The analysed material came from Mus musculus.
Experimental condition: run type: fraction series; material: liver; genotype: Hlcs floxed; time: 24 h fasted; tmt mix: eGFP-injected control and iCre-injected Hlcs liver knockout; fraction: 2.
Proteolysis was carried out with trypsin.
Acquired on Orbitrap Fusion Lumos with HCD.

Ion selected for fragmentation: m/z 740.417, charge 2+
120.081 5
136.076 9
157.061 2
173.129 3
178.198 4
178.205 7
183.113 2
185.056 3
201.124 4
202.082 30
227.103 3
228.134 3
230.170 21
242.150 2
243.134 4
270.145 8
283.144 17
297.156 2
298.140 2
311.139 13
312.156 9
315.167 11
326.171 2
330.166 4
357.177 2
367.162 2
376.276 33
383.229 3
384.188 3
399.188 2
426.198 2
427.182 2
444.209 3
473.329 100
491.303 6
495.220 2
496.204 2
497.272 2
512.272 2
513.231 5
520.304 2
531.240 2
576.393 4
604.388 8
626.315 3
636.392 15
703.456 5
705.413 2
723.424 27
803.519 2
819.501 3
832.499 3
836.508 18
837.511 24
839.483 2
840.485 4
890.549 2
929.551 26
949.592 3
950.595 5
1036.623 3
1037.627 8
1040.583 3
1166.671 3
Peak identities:
m/z 376.276: y1 +K(tmt)
m/z 473.329: y2 +P
m/z 636.392: y3 +Y
m/z 723.424: y4 +S
m/z 836.508: y5 +L
m/z 949.592: y6 +I
m/z 1036.623: y7 +S
m/z 202.082: b2 +SN
m/z 315.167: b3 +L
m/z 444.209: b4 +E
m/z 531.240: b5 +S
m/z 705.413: y4-H2O
m/z 185.056: b2-NH3
m/z 297.156: b3-H2O
m/z 298.140: b3-NH3
m/z 426.198: b4-H2O
m/z 427.182: b4-NH3
m/z 513.231: b5-H2O
m/z 626.315: b6-H2O
m/z 173.129: internal SI-CO
m/z 183.113: internal SI-H2O
m/z 201.124: internal SI
m/z 228.134: internal NL
m/z 243.134: internal LE
m/z 312.156: internal LES-H2O
m/z 330.166: internal LES
m/z 357.177: internal NLE
m/z 136.076: immonium Y
m/z 230.170: whole tag
Suggested sequence: SNLESILSYPK(tmt)
How sure: firm
Alternative assignments: n/a
Molecular formula: C64[13C]4H111N14[15N]O21
Theoretical neutral mass: 1478.8183 Da
Explained intensity: 63%
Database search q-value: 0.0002
Precursor neutral mass: 1478.819 Da
Stretches of unproven order: S1-N2